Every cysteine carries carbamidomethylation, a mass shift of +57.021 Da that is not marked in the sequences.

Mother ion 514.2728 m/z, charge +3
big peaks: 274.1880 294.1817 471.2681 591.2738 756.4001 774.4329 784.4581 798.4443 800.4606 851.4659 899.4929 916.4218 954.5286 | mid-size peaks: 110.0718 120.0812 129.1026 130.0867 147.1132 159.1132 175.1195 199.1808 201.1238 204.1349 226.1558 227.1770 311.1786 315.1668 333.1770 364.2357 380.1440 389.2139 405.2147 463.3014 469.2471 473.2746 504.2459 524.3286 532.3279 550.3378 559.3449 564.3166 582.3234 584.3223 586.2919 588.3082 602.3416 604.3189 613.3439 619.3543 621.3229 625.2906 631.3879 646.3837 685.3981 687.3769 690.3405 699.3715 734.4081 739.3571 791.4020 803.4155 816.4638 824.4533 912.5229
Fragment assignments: 175.1195 [y1 +R]; 274.1880 [y2 +V]; 389.2139 [y3 +D]; 504.2459 [y4 +D]; 591.2738 [y5 +S]; 690.3405 [y6 +V]; 227.1770 [b2 +LL]; 364.2357 [b3 +H]; 463.3014 [b4 +V]; 550.3378 [b5 +S]; 851.4659 [b8 +VSD]; 532.3279 [b5-H2O]; 631.3879 [b6-H2O]; 199.1808 [a2]; 110.0718 [immonium H]
Assignment: LLHVSVSDVSDDVR [secure, 99%]
Elemental formula: C65H109N19O24
Theoretical neutral mass: 1539.7893 Da
Precursor mass error: +4.7 ppm
Bonds covered: 10 of 13
Observed mass: 1539.797 Da
Probable co-eluting peptide: KTYDLLFK/2 at m/z 514.30, with 147.1132 [y1]; 294.1817 [y2]; 621.3229 [b5]; 734.4081 [b6]; 798.4443 [y6]; 899.4929 [y7]

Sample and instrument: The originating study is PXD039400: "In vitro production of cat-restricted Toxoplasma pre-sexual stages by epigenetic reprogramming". Species in the dataset: Homo sapiens and Toxoplasma gondii RH. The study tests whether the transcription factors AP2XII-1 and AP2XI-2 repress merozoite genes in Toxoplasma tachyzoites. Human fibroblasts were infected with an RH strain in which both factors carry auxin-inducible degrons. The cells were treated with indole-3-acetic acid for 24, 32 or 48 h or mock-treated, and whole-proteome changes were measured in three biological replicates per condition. The sample: strain: RH AP2XII-1 mAID / AP2XI-2 mAID; material: infected human foreskin fibroblast cells; genotype: AP2XII-1 and AP2XI-2 conditional double knockdown (auxin-inducible degron); treatment: indole-3-acetic acid (AP2 depletion); time: 48 h; medium: DMEM with 10% fetal bovine serum. The protease used was trypsin. Mass spectrometer: Q Exactive HF.